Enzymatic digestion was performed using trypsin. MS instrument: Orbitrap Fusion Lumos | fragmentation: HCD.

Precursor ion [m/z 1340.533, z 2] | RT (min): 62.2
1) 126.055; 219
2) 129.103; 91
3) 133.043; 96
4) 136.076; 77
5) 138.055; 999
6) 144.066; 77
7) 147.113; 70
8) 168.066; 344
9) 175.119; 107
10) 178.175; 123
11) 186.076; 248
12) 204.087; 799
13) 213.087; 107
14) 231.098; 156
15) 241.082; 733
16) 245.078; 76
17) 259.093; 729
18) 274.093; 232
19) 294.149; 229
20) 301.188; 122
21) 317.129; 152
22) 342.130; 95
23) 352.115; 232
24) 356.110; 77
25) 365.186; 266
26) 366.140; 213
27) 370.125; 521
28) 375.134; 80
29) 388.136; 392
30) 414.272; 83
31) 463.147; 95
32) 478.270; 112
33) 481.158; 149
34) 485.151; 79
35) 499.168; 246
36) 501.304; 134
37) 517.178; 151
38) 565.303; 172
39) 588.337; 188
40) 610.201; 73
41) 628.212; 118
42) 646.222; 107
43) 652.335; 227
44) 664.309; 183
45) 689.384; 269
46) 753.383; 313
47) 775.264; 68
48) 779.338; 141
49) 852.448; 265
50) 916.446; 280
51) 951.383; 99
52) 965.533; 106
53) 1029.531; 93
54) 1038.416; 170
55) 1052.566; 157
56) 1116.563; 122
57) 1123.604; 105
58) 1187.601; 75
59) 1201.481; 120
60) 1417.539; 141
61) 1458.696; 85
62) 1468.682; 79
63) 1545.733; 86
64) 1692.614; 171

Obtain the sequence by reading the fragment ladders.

Given a precursor m/z of 1340.533 and a charge of 2+, the neutral mass equals 2679.051 Da.

y series, read from the C-terminus, starting from water plus a proton (19.018):
y1 147.113: +128.095 = K
y2 294.149: +147.036 = M(+15.99)
y3 365.186: +71.037 = A
y4 478.270: +113.084 = L/I
y5 565.303: +87.033 = S
y6 652.335: +87.032 = S
y7 753.383: +101.048 = T
y8 916.446: +163.063 = Y
y9 1029.531: +113.085 = L/I
y10 1116.563: +87.032 = S
y11 1187.601: +71.038 = A
Interval from the last y ion to the full peptide (MH+): 1492.46 = an unresolved gap

The b series is read from the N-terminus and starts from a proton (1.007):
b2 259.093: +258.086 = maybe E + E
b3 388.136: +129.043 = E
b4 517.178: +129.042 = E
b5 646.222: +129.044 = E
b6 775.264: +129.042 = E

Joining the ladders at b 775.264 and y 1187.601: 718.20 = an unresolved gap

Partial sequence: (258.086 Da)EEEE(718.20 Da)ASLYTSSLAM[+15.9949]K. L stands for leucine or isoleucine, which have the same mass.

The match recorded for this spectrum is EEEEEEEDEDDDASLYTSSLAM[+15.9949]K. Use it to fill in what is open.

258.086: EE, 258.085 by calculation
718.20: EDEDDD, 718.193 by calculation
Calculated mass 2679.039 Da; observed 2679.051 Da.

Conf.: 0.99
Marked peaks:
129.103 → y1-H2O
136.076 → imm Y
147.113 → y1
231.098 → a2
241.082 → b2-H2O
245.078 → int. ED
259.093 → b2
294.149 → y2
301.188 → y3-CH4SO
365.186 → y3
370.125 → b3-H2O
388.136 → b3
414.272 → y4-CH4SO
478.270 → y4
499.168 → b4-H2O
501.304 → y5-CH4SO
517.178 → b4
565.303 → y5
588.337 → y6-CH4SO
628.212 → b5-H2O
646.222 → b5
652.335 → y6
689.384 → y7-CH4SO
753.383 → y7
775.264 → b6
852.448 → y8-CH4SO
916.446 → y8
965.533 → y9-CH4SO
1029.531 → y9
1052.566 → y10-CH4SO
1116.563 → y10
1123.604 → y11-CH4SO
1187.601 → y11
1468.682 → y14-CH4SO
Further peaks fit a co-eluting peptide: GVC[+57.0215]VDGQC[+57.0215]IC[+57.0215]DSEYSGDDC[+57.0215]SELR/2 at m/z 1341.03, with y1 175.119, b3 317.129, y5 664.309, y6 779.338, y8 951.383, y9 1038.416, y10 1201.481, y14 1692.614